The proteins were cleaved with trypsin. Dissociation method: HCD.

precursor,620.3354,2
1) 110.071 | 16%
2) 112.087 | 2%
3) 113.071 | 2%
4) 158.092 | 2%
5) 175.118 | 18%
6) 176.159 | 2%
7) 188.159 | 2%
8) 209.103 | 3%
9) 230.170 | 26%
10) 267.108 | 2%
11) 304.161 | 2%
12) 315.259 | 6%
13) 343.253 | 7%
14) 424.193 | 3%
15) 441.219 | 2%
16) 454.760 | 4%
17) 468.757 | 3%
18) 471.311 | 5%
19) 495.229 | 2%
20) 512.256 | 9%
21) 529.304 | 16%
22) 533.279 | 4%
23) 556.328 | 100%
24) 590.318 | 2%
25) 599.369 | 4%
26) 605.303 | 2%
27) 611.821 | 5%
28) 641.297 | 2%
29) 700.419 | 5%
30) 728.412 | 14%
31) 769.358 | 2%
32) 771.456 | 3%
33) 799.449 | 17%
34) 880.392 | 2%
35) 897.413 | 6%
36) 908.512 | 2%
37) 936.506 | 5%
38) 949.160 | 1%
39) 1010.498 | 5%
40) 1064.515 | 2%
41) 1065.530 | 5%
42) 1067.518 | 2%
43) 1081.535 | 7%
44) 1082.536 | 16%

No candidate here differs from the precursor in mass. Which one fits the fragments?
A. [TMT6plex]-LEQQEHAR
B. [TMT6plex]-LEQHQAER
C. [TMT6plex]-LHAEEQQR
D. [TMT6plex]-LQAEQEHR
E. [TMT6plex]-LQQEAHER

E, sequence [TMT6plex]-LQQEAHER.

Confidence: 99%
Assigned peaks: 175.118 = y1; 304.161 = y2; 441.219 = y3; 512.256 = y4; 641.297 = y5; 769.358 = y6; 897.413 = y7; 343.253 = b1; 471.311 = b2; 599.369 = b3; 728.412 = b4; 799.449 = b5; 936.506 = b6; 468.757 = b6^2+; 533.279 = b7^2+; 158.092 = y1-NH3; 424.193 = y3-NH3; 495.229 = y4-NH3; 880.392 = y7-NH3; 315.259 = a1; 700.419 = a4; 771.456 = a5; 908.512 = a6; 611.821 = precursor-NH3^2+; 110.071 = H immonium; 112.087 = R-NH3 immonium; 230.170 = cleaved tag